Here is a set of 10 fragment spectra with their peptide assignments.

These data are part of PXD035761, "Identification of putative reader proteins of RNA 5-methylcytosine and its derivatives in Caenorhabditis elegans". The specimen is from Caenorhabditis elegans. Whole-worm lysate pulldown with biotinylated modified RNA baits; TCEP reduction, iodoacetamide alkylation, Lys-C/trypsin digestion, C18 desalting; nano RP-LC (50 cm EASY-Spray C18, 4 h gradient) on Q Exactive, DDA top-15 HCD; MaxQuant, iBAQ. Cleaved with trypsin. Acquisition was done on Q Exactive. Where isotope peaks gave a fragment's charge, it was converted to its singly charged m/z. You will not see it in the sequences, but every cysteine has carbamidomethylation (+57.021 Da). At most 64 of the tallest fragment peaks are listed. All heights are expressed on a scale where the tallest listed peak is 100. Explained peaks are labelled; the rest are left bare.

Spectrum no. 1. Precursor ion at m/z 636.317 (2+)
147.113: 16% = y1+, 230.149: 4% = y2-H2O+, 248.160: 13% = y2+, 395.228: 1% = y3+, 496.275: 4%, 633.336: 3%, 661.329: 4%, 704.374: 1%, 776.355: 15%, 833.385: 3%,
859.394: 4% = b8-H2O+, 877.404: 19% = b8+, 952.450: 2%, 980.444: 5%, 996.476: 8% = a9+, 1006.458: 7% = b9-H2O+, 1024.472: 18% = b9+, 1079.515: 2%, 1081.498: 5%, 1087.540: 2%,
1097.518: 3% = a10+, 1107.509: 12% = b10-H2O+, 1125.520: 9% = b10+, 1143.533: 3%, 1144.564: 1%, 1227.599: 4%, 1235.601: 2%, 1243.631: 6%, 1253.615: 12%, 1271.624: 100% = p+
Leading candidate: HEVPEGIDFTK (90%)
Matched intensity: 74%
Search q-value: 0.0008
Source protein: DUF1248 domain-containing protein (CELE_T09F5.10, O62374)
Precursor neutral mass: 1270.619 Da

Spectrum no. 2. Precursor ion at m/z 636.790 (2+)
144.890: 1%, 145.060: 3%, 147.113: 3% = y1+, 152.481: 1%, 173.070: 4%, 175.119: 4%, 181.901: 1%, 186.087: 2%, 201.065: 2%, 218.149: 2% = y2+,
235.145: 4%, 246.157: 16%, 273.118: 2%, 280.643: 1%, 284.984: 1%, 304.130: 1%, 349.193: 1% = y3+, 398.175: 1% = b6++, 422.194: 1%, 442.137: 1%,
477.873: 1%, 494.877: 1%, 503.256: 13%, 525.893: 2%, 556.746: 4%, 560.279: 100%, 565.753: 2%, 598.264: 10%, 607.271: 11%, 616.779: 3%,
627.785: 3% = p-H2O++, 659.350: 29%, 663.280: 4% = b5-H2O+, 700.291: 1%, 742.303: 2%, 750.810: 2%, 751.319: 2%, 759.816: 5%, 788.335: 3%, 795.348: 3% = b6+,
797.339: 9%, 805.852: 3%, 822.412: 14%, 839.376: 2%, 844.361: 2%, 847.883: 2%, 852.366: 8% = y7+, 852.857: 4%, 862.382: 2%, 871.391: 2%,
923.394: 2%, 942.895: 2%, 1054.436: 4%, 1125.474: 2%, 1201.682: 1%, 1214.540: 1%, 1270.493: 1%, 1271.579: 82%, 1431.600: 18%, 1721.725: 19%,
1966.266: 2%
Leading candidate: YTREMNEMAK (90%)
Matched intensity: 6%
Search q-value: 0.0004
Source protein: Protein containing ALS2cr12 (ALS2CR12) signature (pals-29, O45859)
Precursor neutral mass: 1271.565 Da

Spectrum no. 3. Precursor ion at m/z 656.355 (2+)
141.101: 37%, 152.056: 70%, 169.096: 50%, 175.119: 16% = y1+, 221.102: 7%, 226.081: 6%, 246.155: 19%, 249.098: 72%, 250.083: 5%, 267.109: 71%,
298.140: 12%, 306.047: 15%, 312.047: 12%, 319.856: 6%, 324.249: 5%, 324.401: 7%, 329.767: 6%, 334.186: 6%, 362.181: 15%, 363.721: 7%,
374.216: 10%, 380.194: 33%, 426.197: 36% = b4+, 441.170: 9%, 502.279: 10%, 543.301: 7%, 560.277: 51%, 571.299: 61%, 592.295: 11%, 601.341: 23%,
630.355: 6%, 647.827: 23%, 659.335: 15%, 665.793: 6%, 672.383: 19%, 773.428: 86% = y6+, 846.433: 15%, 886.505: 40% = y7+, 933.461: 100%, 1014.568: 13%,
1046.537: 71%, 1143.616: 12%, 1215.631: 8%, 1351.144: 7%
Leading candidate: (-17.03)-QKADIELAERR (90%)
Matched intensity: 16%
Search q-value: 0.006
Source protein: STI1 domain-containing protein (hip-1, G5EE04)
Precursor neutral mass: 1310.695 Da

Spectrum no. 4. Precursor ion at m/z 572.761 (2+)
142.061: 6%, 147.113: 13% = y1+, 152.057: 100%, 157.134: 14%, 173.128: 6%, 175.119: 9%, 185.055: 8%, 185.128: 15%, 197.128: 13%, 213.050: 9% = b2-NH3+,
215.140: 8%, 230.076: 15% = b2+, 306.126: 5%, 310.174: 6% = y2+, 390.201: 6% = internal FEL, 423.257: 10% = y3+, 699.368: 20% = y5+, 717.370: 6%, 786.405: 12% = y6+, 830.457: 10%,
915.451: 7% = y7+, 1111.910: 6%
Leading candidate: DNESFELYK (99%)
Matched intensity: 32%
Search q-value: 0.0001
Source protein: Arginyl-tRNA--protein transferase 1 (ate-1, P90914)
Precursor neutral mass: 1143.507 Da

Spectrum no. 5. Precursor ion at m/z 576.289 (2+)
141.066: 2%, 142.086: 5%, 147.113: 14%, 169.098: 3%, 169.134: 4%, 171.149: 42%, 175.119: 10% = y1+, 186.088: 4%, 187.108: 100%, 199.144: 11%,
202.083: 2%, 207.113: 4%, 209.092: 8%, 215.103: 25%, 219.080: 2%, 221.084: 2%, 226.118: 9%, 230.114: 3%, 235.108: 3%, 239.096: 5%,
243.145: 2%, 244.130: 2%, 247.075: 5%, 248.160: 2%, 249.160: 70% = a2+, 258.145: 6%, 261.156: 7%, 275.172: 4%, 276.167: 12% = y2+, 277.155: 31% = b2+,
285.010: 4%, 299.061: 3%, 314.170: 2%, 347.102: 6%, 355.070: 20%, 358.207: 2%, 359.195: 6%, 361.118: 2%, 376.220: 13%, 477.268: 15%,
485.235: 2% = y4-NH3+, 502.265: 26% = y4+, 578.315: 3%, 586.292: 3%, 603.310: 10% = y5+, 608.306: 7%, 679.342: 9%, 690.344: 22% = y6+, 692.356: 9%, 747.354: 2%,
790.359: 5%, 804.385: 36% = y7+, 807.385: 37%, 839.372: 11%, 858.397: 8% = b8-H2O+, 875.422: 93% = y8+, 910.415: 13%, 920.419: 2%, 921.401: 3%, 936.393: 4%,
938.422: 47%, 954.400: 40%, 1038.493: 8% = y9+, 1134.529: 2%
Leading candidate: LYANSTPETR (99%)
Matched intensity: 37%
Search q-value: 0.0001
Source protein: Malonyl-CoA decarboxylase, mitochondrial (mlcd-1, Q20048)
Precursor neutral mass: 1150.563 Da

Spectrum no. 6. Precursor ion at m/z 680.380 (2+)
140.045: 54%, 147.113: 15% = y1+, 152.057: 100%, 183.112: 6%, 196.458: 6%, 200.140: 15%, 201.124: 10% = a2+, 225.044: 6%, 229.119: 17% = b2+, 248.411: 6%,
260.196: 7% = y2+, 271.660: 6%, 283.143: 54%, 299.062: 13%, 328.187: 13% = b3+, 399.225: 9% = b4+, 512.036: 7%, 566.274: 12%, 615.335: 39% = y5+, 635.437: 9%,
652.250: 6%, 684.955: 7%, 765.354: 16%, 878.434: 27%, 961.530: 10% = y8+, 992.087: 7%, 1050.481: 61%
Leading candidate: LDVAAFKPEELK (99%)
Matched intensity: 22%
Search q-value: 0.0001
Source protein: Stress-induced protein 1 (sip-1, Q20363)
Precursor neutral mass: 1358.745 Da

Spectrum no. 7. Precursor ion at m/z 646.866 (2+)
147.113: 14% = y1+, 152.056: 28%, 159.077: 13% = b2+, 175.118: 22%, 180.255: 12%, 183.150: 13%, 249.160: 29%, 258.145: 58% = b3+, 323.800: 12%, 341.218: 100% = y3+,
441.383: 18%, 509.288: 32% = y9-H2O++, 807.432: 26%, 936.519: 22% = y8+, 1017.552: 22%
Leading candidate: TGVVFFSTIPPK (90%)
Matched intensity: 57%
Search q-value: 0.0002
Source protein: Activator of basal transcription 1 (CELE_F57B10.8, O44734)
Precursor neutral mass: 1291.717 Da

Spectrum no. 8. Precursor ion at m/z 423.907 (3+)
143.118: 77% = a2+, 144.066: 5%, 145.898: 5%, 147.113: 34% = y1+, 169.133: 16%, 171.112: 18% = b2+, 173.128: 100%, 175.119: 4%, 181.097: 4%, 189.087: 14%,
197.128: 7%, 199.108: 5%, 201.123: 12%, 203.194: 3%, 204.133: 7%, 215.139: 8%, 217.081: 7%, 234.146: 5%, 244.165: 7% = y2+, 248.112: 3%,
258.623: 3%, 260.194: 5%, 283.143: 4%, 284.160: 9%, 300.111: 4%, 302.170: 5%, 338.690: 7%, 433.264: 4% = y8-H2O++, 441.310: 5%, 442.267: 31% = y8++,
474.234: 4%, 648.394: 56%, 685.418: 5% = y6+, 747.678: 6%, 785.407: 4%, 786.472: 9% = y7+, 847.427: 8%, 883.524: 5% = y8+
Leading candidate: GLDTPTAELKPK (99%)
Matched intensity: 37%
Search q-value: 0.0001
Source protein: Son of sevenless homolog (sos-1, Q9N5D3)
Precursor neutral mass: 1268.699 Da

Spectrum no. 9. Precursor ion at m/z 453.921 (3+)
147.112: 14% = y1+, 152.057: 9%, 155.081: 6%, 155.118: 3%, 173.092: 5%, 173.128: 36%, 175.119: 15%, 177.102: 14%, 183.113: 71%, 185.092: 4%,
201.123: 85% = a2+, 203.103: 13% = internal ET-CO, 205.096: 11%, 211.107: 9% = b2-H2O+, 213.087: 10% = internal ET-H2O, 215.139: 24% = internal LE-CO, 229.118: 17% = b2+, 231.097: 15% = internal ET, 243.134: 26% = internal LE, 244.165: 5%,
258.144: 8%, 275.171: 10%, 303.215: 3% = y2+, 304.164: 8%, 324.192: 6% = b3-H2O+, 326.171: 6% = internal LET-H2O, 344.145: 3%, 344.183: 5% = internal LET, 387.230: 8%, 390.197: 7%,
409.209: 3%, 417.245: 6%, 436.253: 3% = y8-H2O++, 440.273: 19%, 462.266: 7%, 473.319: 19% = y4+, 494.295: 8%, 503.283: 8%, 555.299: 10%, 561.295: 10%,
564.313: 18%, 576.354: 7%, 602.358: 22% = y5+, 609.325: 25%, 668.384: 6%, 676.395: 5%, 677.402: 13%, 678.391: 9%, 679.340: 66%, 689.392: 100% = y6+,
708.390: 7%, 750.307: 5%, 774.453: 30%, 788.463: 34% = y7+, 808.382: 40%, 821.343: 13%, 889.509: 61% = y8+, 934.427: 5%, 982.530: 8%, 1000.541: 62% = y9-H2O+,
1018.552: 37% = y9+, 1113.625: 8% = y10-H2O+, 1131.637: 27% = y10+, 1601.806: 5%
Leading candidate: EVLETVSEGLRK (99%)
Matched intensity: 52%
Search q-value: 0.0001
Precursor neutral mass: 1358.741 Da

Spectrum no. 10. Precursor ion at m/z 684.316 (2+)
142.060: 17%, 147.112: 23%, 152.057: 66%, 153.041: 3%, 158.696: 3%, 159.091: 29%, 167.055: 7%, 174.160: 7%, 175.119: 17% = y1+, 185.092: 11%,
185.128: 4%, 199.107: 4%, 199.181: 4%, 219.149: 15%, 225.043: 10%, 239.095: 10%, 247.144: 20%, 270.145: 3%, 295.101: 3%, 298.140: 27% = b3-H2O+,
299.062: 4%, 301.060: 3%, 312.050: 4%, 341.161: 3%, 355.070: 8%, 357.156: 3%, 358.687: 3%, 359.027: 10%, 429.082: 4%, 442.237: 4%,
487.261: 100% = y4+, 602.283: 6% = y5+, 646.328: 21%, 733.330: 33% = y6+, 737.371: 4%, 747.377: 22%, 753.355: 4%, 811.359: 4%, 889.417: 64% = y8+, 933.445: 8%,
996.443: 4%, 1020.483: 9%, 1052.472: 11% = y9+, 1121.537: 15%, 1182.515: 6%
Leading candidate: DSLYGVMDPNTR (99%)
Matched intensity: 40%
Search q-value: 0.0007
Source protein: Dynein heavy chain, cytoplasmic (dhc-1, Q19020)
Precursor neutral mass: 1366.617 Da